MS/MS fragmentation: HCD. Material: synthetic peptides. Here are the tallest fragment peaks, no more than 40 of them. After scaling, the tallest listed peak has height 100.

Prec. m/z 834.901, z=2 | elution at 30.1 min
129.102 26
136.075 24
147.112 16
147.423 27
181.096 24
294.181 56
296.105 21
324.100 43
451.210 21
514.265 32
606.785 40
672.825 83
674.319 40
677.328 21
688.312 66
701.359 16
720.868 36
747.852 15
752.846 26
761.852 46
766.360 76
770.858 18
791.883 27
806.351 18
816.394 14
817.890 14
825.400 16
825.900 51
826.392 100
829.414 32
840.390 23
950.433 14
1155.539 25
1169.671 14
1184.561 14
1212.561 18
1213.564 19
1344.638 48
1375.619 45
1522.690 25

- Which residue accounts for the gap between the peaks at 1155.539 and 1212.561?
  The match is glycine (G): gap 57.022, residue mass 57.021.

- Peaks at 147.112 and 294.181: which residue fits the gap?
  The gap comes to 147.069. The residue that fits is phenylalanine (F), residue mass 147.068.

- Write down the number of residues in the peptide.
  Length: 12 residues.

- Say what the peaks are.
  - y1-H2O, 129.102
- Y immonium, 136.075
- y1, 147.112
- y2, 294.181
- b3, 451.210
- y4, 514.265
- b9++, 606.785
- y5, 677.328
- b10++, 688.312
- b5, 701.359
- b11-H2O++, 752.846
- b11++, 761.852
- parent-H2O++, 825.900
- parent-NH3++, 826.392
- b6, 829.414
- y6, 840.390
- b8, 1155.539
- a9, 1184.561
- b9, 1212.561
- b9 iso1, 1213.564
- b10, 1375.619
- b11, 1522.690

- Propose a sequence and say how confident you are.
  MYRHLQYYGYFK
Confidence in the match: confident, 99%

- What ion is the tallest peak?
  mz=826.392; ion=parent-NH3++; description=the whole peptide after loss of ammonia